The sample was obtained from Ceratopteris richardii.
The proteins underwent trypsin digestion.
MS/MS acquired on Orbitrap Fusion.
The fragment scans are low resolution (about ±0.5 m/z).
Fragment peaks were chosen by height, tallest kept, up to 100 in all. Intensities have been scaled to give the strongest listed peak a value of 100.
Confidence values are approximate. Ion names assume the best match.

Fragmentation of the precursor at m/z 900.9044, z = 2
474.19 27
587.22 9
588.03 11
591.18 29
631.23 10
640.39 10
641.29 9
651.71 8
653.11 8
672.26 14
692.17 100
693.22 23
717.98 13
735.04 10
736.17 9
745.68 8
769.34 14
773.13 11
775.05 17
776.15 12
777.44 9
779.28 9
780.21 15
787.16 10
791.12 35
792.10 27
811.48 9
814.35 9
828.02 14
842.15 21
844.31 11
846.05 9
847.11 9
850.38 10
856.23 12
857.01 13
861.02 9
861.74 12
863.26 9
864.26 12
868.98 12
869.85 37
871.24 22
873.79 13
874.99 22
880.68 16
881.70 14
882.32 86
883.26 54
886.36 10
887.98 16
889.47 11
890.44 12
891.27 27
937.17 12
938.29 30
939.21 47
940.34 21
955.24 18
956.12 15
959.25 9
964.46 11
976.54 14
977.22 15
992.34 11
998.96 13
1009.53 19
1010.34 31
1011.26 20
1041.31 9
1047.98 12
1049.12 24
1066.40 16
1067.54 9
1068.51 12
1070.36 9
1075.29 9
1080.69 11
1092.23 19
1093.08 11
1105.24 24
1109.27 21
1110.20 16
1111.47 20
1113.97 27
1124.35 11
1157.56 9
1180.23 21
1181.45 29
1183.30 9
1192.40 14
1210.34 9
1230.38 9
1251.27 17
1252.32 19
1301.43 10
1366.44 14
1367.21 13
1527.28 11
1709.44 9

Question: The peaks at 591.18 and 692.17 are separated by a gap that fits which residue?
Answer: gap=100.99; residue=threonine (T); residue mass=101.05

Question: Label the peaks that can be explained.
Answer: y5 591.18, y6 692.17, y7 791.12, y8 938.29, y9 1066.40, y10 1180.23, y11 1251.27, y12 1366.44, b7 735.04, b8 863.26, b9 1010.34, b10 1109.27, b11 1210.34, b7-17 717.98, b9-18 992.34, b10-17 1092.23, b11-18 1192.40, y6+i 693.22, b9+i 1011.26, y9+i 1067.54, b10-17+i 1093.08, b10+i 1110.20

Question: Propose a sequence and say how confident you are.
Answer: FSAEDANQFVTSDDVR (99%)

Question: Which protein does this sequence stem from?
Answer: Tyrosinase copper-binding domain-containing protein (KP509_03G064700, A0A8T2V8E3), residues 426 to 441.

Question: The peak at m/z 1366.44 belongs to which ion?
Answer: At m/z 1366.44 the ion is y12, which denotes the last 12 residues (DANQFVTSDDVR), charge 1+.

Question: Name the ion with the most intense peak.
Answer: Ion: y6. m/z: 692.17. Corresponds to the last 6 residues (TSDDVR), charge 1+.